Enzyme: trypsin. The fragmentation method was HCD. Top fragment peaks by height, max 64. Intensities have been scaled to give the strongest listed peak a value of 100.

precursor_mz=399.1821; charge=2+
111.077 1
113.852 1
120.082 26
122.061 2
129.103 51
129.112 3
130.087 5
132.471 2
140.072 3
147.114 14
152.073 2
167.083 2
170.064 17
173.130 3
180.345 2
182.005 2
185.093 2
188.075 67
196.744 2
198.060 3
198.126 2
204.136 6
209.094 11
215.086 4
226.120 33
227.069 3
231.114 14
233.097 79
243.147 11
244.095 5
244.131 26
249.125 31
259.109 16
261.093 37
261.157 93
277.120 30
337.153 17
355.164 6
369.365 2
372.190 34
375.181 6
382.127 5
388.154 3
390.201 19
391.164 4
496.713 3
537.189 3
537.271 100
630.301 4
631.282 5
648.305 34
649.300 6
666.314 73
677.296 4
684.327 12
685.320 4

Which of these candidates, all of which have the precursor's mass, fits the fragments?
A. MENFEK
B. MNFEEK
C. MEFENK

Choose C, MEFENK.

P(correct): 99%
Matched peaks: y4 537.271, y2 261.157, a2 233.097, y5 666.314, y1-H2O 129.103, b2 261.093, y3-H2O 372.190, y5-H2O 648.305, int EF-CO 249.125, int EF 277.120, immonium F 120.082, y2-NH3 244.131, y3 390.201, int EF-H2O 259.109, y1 147.114, y2-H2O 243.147, int EN 244.095, y1-NH3 130.087, int FEN 391.164